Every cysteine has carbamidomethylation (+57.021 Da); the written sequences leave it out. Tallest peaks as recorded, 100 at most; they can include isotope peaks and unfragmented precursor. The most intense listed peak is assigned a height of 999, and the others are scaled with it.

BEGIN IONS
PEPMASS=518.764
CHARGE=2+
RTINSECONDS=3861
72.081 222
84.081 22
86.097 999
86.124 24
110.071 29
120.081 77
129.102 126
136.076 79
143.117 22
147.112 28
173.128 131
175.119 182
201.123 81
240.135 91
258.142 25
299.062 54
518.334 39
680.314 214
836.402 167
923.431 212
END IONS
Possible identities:
#1 ISGVGWFDR: 99%
Modifications: none; Elemental formula: C48H69N13O13; Calculated mass: 1035.5138 Da; Matched intensity: 85%; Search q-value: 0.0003; Residues the ladder does not order: G5-D8
What each peak is: y1 175.119 | y5 680.314 | y7 836.402 | y8 923.431 | b2 201.123 | b3 258.142 | b3-H2O 240.135 | a2 173.128 | immonium V 72.081 | immonium L/I 86.097 | immonium F 120.081

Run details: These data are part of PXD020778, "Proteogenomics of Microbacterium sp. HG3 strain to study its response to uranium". Organism(s): Microbacterium sp. Conditions of this sample: strain: HG3. Proteolysis was carried out with trypsin. The instrument in this experiment was Q Exactive HF.